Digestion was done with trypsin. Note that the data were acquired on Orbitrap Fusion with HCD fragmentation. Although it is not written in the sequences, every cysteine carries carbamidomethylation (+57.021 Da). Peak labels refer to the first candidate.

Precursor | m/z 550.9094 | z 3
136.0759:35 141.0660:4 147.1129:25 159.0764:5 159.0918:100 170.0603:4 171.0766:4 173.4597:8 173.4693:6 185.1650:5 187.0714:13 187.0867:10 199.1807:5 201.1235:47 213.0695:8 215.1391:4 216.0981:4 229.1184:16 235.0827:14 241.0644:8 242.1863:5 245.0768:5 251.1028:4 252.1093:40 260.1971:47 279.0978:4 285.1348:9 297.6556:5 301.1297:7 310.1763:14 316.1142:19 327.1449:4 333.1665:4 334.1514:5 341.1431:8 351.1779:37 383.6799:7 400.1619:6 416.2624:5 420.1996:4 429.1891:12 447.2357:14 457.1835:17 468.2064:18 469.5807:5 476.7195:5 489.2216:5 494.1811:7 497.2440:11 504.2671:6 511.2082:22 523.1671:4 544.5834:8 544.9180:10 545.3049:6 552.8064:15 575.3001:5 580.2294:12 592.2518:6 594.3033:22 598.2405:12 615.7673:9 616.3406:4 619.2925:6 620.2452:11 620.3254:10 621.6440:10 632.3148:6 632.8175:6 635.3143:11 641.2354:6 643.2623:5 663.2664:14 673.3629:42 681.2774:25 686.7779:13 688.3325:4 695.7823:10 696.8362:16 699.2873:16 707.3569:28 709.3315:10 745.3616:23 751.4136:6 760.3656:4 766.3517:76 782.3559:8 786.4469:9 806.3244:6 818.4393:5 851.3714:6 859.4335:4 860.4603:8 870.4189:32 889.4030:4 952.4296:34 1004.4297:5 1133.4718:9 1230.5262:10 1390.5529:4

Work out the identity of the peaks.
136.0759 Imm-Y | 147.1129 y1 | 159.0918 Imm-W | 235.0827 b2-NH3 | 252.1093 b2 | 285.1348 FH internal | 297.6556 y4 2+ | 301.1297 HY internal | 310.1763 y2 | 333.1665 b3-H2O | 334.1514 b3-NH3 | 341.1431 b6-H2O 2+ | 351.1779 b3 | 383.6799 y6 2+ | 400.1619 DFH internal | 447.2357 y3 | 457.1835 GDFH internal | 468.2064 y7-NH3 2+ | 476.7195 y7 2+ | 494.1811 b4-NH3 | 511.2082 b4 | 580.2294 b5-H2O | 594.3033 y4 | 598.2405 b5 | 681.2774 b6-H2O | 699.2873 b6 | 709.3315 y5 | 766.3517 y6 | 952.4296 y7

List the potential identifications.
NHVCSTWGDFHYK
Estimated confidence: 0.99
Competing matches: none in contention
Probable co-eluting peptide: CPEDRPIYDEDLK (3+), giving 260.1971 y2 | 504.2671 y4 | 619.2925 y5 | 782.3559 y6 | 1390.5529 b11